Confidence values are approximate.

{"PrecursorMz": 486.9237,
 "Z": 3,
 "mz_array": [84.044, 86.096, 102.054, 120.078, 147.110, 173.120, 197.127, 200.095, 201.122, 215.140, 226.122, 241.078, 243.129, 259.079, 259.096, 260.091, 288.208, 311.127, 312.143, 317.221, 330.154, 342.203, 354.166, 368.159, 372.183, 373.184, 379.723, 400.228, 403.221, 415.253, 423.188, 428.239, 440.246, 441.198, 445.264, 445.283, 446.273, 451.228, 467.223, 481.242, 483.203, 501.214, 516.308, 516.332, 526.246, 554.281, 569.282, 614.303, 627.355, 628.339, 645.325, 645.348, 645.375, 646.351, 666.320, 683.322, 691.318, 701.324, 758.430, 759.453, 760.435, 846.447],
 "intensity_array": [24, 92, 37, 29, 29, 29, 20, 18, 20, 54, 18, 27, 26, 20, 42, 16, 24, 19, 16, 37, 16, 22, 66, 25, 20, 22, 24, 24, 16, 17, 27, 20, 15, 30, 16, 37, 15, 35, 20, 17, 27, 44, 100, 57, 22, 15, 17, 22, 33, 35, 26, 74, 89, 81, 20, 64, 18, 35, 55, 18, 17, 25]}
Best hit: ELEELSLEAQGIK (confident)
Molecular formula: C63H107N15O24
Calculated mass: 1457.7613 Da
Share of listed intensity explained: 50%
Backbone bonds with an ion: 10 of 12
Organism: Homo sapiens
Measured neutral mass: 1457.749 Da
Fragment matches: {"516.308": "y5", "86.096": "L/I immonium", "645.348": "y6", "354.166": "b3-H2O", "683.322": "b6-H2O", "758.430": "y7", "215.140": "a2", "501.214": "b4", "102.054": "a1", "317.221": "y3", "445.283": "y4", "701.324": "b6", "628.339": "y6-NH3", "627.355": "y6-H2O", "147.110": "y1", "483.203": "b4-H2O", "243.129": "b2", "84.044": "E-H2O immonium", "379.723": "y7++", "614.303": "b5", "201.122": "int LS", "372.183": "b3", "428.239": "y4-NH3", "481.242": "parent-NH3+++"}

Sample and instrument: Taxon: Homo sapiens. Sample details: strain: 201B7 induced pluripotent stem cell line (passage 32); material: cell lysate tryptic digest. Enzymatic digestion was performed using trypsin. Acquisition was done on TripleTOF 5600.